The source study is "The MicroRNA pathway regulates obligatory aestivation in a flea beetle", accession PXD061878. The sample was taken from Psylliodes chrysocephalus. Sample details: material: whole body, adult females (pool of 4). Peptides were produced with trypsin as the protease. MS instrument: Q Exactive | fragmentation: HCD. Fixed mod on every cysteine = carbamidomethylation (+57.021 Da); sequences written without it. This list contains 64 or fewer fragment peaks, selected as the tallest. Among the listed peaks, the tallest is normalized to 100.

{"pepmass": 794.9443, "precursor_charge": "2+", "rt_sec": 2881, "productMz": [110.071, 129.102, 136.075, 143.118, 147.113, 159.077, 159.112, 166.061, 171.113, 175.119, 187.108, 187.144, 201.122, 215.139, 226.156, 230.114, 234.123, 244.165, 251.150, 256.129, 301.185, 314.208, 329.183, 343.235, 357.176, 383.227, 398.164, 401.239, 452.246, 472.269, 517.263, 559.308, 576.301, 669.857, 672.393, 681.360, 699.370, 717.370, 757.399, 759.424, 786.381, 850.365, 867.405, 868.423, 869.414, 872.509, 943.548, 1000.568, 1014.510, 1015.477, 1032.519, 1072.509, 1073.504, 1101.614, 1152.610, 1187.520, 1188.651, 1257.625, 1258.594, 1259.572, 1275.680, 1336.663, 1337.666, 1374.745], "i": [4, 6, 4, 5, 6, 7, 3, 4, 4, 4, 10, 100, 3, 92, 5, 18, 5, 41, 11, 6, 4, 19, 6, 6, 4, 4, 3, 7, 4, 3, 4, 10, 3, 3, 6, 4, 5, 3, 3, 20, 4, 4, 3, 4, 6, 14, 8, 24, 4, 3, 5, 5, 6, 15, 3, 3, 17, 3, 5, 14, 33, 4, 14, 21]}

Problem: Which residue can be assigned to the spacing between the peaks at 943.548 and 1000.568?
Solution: The gap is 57.020, which matches glycine (G), residue mass 57.021.

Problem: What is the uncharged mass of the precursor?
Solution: Evaluating 2 × (m/z − 1.00728) gives 1587.874 Da.

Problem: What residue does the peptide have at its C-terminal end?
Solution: The residue is lysine (K).

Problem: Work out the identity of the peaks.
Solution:
y1	147.113
y2	244.165
y3	343.235
y5	559.308
y6	672.393
y7	759.424
y8	872.509
y9	943.548
y10	1000.568
y11	1101.614
y12	1188.651
y13	1275.680
y14	1374.745
b2	215.139
b3	314.208
b4	401.239
y1-18	129.102
y2-18	226.156
b4-18	383.227
b8-18	699.370
a2	187.144
internal TG	159.077
internal VS-28	159.112
internal VS	187.108
internal LS	201.122
internal TGA	230.114
internal GALS	329.183

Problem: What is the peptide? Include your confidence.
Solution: TIVSSTGALSLSEVPK (confidence 0.99)

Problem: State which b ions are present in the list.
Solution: b2, b3 and b4.